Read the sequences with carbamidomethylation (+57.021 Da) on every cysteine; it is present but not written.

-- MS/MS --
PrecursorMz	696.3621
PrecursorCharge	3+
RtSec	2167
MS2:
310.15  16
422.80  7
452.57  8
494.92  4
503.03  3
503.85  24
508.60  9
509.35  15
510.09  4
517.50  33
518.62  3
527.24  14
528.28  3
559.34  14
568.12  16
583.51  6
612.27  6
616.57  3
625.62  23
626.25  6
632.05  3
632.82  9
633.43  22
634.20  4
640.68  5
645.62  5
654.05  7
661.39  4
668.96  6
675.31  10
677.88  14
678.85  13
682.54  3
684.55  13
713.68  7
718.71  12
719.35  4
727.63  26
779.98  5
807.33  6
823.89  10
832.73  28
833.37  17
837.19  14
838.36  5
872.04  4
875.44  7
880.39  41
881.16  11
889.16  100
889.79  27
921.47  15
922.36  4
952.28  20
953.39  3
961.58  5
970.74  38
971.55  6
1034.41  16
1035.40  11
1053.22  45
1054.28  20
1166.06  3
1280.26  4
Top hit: TNHNGGILGGITDGM(+15.99)PIIYK
How sure: 99%
PTMs: oxidation on M15
Elemental formula: C91H147N25O29S
Theoretical neutral mass: 2086.0517 Da
Precursor error: +6.1 ppm
Explained intensity: 68%
Bond coverage: 10 of 19
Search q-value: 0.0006
Source protein: Chorismate synthase (aroC, A0A2T5IN05)
Protein positions: 281-300
Organism: Trichococcus patagoniensis
Residues whose order the peaks leave open: T1-L8, G14-M15, P16-I17
Peak assignments: {"889.16": "b(18) 2+", "1053.22": "y(9)", "880.39": "b(18)-H2O 2+", "970.74": "b(19) 2+", "517.50": "b(11) 2+", "832.73": "b(17) 2+", "727.63": "b(15) 2+", "625.62": "b(13) 2+", "633.43": "y(5)", "952.28": "y(8)", "1054.28": "y(9) isotope", "1034.41": "b(11)", "568.12": "b(12) 2+", "310.15": "y(2)", "921.47": "b(10)", "559.34": "b(12)-H2O 2+", "527.24": "y(9) 2+", "837.19": "y(7)", "718.71": "b(15)-H2O 2+", "1035.40": "b(11) isotope", "823.89": "b(17)-H2O 2+", "508.60": "b(11)-H2O 2+", "452.57": "b(10)-NH3 2+ or b(10)-H2O 2+", "807.33": "b(8)", "612.27": "y(11) 2+", "640.68": "y(12) 2+", "838.36": "y(7) isotope", "922.36": "b(10) isotope", "953.39": "y(8) isotope"}

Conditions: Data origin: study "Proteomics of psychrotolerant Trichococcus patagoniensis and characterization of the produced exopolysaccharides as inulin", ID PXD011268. The sample derives from Trichococcus patagoniensis. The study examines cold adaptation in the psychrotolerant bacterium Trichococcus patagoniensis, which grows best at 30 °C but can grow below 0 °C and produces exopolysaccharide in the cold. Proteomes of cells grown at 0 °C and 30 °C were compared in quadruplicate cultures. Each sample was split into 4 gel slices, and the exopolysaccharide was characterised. Experimental condition: strain: DSM 18806T; material: cells; treatment: growth at 0 °C; extract: French press lysate, in-gel tryptic digest; fraction: gel slice c. Digestion was done with trypsin. The mass spectrometer used was LTQ Orbitrap, with CID as the fragmentation method. The fragment scans are low resolution (about ±0.5 m/z).